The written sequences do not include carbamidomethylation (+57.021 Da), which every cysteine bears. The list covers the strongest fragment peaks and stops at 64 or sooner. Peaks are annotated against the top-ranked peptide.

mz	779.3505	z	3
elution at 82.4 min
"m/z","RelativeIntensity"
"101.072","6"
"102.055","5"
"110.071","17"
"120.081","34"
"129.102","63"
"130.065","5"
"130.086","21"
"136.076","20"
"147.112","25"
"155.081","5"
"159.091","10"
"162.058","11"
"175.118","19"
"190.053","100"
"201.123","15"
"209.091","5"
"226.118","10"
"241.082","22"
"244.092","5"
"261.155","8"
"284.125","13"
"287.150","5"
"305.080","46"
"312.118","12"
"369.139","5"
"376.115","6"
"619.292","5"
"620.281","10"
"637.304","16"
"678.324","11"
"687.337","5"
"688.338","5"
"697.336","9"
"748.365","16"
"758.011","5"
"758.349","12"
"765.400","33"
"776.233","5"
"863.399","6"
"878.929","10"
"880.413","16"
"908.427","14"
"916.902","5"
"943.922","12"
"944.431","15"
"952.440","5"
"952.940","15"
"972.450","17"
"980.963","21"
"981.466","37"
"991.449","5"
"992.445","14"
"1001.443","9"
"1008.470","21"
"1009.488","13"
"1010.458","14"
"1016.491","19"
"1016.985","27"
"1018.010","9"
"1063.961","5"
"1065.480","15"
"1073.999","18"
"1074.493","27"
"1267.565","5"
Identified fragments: y1 +K 147.112 | y2 +N 261.155 | y6 765.400 | y7 +D 880.413 | y8 +Q 1008.470 | y15²⁺ 878.929 | y16²⁺ +F 952.440 | y17²⁺ +G 980.963 | y18²⁺ +A 1016.491 | y19²⁺ +D 1073.999 | b1 +(+42.01)-M(+15.99) 190.053 | b2 +D 305.080 | b3 +A 376.115 | y1-H2O 129.102 | y1-NH3 130.086 | y6-NH3 748.365 | y7-NH3 863.399 | y8-NH3 991.449 | y17-NH3²⁺ 972.450 | y19-NH3²⁺ 1065.480 | b2-CH4SO 241.082 | b3-CH4SO 312.118 | b4-CH4SO 369.139 | a1 162.058 | precursor-CH4SO³⁺ 758.011 | internal QD 244.092 | Imm-Q 101.072 | Imm-E 102.055 | Imm-F 120.081 | precursor-CH4SO³⁺ 13C 758.349 | y17²⁺ 13C 981.466 | y18²⁺ 13C 1016.985 | y19²⁺ 13C 1074.493
Rank 1: (+42.01)-M(+15.99)DAGFFRGTSAEQDNRFSNK, very strong, 99%
Theoretical neutral mass: 2335.0288 Da | Precursor error: +0.4 ppm | Protein match: Serine/arginine repetitive matrix protein 1 (SRRM1, Q8IYB3) | Protein's organism: Homo sapiens | Neutral mass: 2335.030 Da

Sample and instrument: The sample originates from Homo sapiens. Digestion enzyme: trypsin. Peptide fragmentation: HCD.